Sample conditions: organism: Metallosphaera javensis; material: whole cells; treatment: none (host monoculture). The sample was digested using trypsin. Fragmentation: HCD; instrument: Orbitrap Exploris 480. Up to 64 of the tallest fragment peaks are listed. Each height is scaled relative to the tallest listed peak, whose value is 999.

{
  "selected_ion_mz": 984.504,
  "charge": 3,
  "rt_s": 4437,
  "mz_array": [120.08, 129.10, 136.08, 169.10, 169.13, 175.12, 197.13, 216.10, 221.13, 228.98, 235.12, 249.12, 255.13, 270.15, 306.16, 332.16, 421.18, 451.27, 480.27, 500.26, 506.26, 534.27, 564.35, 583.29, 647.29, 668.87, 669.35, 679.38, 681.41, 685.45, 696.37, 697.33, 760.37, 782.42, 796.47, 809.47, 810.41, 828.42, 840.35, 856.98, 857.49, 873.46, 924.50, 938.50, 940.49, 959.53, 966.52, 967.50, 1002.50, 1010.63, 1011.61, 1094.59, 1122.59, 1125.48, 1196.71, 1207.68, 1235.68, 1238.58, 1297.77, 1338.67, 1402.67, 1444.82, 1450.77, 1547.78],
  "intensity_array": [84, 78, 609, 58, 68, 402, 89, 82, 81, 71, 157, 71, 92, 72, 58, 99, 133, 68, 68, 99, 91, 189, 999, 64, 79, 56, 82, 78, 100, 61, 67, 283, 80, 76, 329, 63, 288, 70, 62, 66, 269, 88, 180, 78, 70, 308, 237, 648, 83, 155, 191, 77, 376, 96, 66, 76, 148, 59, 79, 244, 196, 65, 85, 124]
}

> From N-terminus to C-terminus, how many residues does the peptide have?
Its length is 25 residues.

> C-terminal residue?
Arginine [R].

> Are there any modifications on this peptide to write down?
Yes, record oxidation on M21.

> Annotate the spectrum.
175.12 y1 +R; 500.26 y4 +SHT; 647.29 y5 +M[Oxidation]; 760.37 y6 +I; 873.46 y7 +L; 1002.50 y8 +E; 1402.67 y12; 796.47 b7; 959.53 b8 +Y; 480.27 b8++; 1122.59 b9 +Y; 1235.68 b10 +I; 668.87 b11++ +T; 1450.77 b12 +N; 1338.67 b23++; 583.29 y5-CH4SO; 696.37 y6-CH4SO; 938.50 y8-CH4SO; 1094.59 a9; 1207.68 a10; 136.08 imm Y

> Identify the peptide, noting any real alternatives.
#1 RQGIILDYYITNVGDDLELIM[Oxidation]SHTR (prob. 99%)
Probable second peptide in the scan: TFTAPVLIDGIAMGSESMK [z=2] - 249.12 b2; 840.35 y8; 1125.48 y11; 1238.58 y12; 1547.78 y15